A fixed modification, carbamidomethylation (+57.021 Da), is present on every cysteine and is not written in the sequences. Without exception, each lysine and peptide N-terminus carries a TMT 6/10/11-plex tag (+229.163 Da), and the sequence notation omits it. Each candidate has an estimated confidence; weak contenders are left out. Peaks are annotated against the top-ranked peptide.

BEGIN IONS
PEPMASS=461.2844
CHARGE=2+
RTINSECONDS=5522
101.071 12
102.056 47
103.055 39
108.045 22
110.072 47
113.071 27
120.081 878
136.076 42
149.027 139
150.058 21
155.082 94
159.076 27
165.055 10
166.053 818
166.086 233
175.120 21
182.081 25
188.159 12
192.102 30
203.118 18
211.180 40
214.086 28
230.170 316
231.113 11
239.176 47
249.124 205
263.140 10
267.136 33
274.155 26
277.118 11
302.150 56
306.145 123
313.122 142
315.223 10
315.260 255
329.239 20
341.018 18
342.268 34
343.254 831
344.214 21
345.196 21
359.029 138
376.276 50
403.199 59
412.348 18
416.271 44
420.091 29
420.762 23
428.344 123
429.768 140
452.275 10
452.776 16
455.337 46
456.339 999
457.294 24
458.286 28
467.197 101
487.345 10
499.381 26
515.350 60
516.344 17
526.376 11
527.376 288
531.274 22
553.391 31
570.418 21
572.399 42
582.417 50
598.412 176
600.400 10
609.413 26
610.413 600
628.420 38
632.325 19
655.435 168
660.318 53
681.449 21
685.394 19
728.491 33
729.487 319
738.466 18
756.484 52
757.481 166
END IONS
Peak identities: y1 166.09 | y2 267.14 | b1 343.25 | b2 456.34 | b3 527.38 | b4 598.41 | b5 655.44 | b6 756.48 | y2-H2O 249.12 | y3-H2O 306.15 | b6-H2O 738.47 | a1 315.26 | a2 428.34 | a3 499.38 | a4 570.42 | a6 728.49 | precursor-H2O²⁺ 452.28 | precursor-NH3²⁺ 452.78 | int(GT) 159.08 | immonium F 120.08 | intact tag 230.17
Peptide: LLAAGTF (95%)
Modifications: only the fixed ones
Molecular formula: C41[13C]4H73N8[15N]O11
Matched intensity: 54%
Bonds covered: 6 of 6
Protein's organism: Mus musculus
Specificity: one end was not made by the enzyme

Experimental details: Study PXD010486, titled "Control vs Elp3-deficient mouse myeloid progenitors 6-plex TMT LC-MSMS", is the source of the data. The sample analysed here came from Mus musculus. Recorded for this sample: material: bone marrow myeloid progenitor cells (Lineage- Sca1- Kit+); genotypes mixed: control (Elp3 floxed) and Elp3-deficient (Elp3 floxed vav-iCre), 3 each. Proteins were digested with trypsin. Analysis was carried out on Q Exactive.